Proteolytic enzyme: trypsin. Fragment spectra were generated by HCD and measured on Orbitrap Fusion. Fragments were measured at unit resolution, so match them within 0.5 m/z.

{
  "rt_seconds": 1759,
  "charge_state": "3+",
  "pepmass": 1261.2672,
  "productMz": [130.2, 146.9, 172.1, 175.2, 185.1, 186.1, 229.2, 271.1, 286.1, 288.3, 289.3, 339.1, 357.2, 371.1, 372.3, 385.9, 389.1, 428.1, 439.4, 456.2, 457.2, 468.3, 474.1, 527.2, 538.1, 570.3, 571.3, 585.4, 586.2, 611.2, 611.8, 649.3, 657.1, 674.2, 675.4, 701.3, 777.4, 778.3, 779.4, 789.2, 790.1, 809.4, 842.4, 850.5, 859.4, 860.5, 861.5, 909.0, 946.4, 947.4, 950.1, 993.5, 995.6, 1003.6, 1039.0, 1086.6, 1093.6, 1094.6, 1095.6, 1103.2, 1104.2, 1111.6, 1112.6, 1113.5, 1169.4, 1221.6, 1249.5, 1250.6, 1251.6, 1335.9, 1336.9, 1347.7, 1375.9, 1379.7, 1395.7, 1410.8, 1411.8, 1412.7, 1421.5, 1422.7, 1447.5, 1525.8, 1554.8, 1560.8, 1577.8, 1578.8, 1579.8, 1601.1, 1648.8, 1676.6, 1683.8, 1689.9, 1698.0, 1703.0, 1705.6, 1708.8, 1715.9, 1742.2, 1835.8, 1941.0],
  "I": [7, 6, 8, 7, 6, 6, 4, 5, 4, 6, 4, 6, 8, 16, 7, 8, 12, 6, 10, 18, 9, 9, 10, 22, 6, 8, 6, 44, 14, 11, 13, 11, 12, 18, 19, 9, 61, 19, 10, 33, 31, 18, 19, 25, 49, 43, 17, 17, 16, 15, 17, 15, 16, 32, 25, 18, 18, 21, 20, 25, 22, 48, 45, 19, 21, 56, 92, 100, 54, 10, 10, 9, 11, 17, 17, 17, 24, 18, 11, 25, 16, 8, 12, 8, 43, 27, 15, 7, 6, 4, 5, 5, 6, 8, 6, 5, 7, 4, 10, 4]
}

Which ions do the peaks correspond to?
389.1 is y3 | 585.4 is y5 | 809.4 is y7 | 1221.6 is y11 | 1379.7 is y13 | 1577.8 is y15 | 1554.8 is y32++ | 271.1 is b2 | 456.2 is b4 | 527.2 is b5 | 674.2 is b6 | 859.4 is b8 | 1447.5 is b15 | 1648.8 is b17 | 1003.6 is b21++ | 1039.0 is b22++ | 1103.2 is b23++ | 1422.7 is b30++ | 371.1 is y3-H2O | 1560.8 is y15-NH3 | 842.4 is b8-NH3 | 909.0 is b19-H2O++ | 357.2 is a3 | 586.2 is y5 M+1 | 1578.8 is y15 M+1

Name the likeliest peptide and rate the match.
* NRNAAFGQSGGANSDSNSVGNAQPTSAPSVESHPVLEK	almost certain

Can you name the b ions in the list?
b2, b4, b5, b6, b8, b15, b17, b21, b22, b23 and b30.

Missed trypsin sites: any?
Uncut after R2; total 1.